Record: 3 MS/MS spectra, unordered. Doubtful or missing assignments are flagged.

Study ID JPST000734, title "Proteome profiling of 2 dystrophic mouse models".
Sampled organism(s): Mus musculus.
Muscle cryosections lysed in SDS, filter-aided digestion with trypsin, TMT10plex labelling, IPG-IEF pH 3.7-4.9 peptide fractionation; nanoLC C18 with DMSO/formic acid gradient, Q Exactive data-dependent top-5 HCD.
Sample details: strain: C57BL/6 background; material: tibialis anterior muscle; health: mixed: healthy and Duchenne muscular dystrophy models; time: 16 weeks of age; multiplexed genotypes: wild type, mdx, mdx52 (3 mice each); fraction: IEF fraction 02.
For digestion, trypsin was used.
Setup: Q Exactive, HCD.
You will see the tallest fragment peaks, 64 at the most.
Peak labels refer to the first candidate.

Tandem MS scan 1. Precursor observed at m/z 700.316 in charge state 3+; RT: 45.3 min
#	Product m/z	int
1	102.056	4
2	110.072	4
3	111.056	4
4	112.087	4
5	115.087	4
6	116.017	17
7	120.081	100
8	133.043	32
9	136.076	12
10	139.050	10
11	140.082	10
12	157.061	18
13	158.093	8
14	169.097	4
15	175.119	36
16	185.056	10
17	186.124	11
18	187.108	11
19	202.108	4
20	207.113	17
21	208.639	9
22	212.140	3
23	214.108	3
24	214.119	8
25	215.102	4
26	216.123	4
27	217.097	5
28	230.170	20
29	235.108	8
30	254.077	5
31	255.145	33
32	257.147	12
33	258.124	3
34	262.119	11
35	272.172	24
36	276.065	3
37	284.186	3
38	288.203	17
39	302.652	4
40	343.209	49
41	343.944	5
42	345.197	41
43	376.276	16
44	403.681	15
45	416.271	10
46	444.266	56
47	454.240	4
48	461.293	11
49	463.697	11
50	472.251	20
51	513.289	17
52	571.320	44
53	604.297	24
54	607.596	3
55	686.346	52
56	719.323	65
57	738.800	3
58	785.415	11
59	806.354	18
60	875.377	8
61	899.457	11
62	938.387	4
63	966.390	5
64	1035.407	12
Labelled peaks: 175.119 (y1+) | 272.172 (y2+) | 343.209 (y3+) | 472.251 (y4+) | 571.320 (y5+) | 686.346 (y6+) | 785.415 (y7+) | 899.457 (y8+) | 345.197 (b1+) | 444.266 (b2+) | 604.297 (b3+) | 719.323 (b4+) | 806.354 (b5+) | 966.390 (b6+) | 158.093 (y1-NH3+) | 255.145 (y2-NH3+) | 454.240 (y4-H2O+) | 1035.407 (b7-H2O+) | 416.271 (a2+) | 938.387 (a6+) | 169.097 (internal AP) | 186.124 (internal NV-CO) | 187.108 (internal VD-CO) | 207.113 (internal SF-CO) | 214.119 (internal NV) | 215.102 (internal VD) | 217.097 (internal SF-H2O) | 235.108 (internal SF) | 262.119 (internal FN) | 276.065 (internal C(+57.02)D) | 102.056 (E immonium) | 112.087 (R-NH3 immonium) | 120.081 (F immonium) | 133.043 (C(cam) immonium) | 230.170 (intact tag)
Sequence: (+229.16)-DVC(+57.02)DSC(+57.02)SFNVDVEAPR
Confidence in the match: 99%

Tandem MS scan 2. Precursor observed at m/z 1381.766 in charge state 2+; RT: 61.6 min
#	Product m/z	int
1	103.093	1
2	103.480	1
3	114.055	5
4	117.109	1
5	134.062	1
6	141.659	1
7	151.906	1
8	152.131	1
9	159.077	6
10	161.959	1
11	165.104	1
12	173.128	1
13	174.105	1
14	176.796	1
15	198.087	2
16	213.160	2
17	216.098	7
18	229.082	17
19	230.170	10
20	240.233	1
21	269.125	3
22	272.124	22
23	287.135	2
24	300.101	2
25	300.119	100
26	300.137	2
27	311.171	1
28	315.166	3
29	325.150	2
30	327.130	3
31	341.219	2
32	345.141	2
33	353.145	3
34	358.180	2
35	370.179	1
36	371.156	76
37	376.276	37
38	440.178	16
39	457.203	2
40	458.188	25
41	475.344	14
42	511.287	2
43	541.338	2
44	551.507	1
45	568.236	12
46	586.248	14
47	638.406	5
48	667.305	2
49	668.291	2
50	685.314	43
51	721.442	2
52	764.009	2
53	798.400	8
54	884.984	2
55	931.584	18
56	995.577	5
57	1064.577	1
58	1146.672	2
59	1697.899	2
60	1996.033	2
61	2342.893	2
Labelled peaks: 376.276 (y1+) | 475.344 (y2+) | 638.406 (y3+) | 995.577 (y6+) | 114.055 (b1+) | 229.082 (b2+) | 300.119 (b3+) | 371.156 (b4+) | 458.188 (b5+) | 586.248 (b6+) | 685.314 (b7+) | 798.400 (b8+) | 721.442 (y4-CH4SO+) | 931.584 (y6-CH4SO+) | 1146.672 (y8-CH4SO+) | 353.145 (b4-H2O+) | 440.178 (b5-H2O+) | 568.236 (b6-H2O+) | 667.305 (b7-H2O+) | 668.291 (b7-NH3+) | 272.124 (a3+) | 159.077 (internal AS) | 198.087 (internal SQ-H2O) | 213.160 (internal VL) | 216.098 (internal SQ) | 269.125 (internal ASQ-H2O) | 287.135 (internal ASQ) | 315.166 (internal SQV) | 341.219 (internal QVL) | 345.141 (internal DAAS) | 358.180 (internal PLM(+15.99)) | 230.170 (intact tag)
Sequence: (+42.01)-ADAASQVLLGSGLTILSQPLM(+15.99)YVK(+229.16)
Confidence in the match: 99%

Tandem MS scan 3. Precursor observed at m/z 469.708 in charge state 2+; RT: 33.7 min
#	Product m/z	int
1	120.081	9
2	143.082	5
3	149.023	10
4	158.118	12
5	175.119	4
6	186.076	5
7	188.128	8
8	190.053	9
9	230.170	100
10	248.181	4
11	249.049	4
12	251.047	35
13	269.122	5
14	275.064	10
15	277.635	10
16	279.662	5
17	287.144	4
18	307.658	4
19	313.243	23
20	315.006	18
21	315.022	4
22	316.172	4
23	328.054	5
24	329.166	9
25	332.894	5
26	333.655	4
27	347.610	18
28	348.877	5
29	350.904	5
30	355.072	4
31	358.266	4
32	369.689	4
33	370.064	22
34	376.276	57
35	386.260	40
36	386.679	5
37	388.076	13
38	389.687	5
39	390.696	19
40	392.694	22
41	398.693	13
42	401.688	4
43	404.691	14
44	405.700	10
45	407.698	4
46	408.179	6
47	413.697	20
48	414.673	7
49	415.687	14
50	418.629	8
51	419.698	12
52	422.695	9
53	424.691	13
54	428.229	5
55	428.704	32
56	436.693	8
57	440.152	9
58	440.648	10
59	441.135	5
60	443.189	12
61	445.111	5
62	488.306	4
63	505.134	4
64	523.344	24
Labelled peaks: no assignments
Sequence: no peptide assigned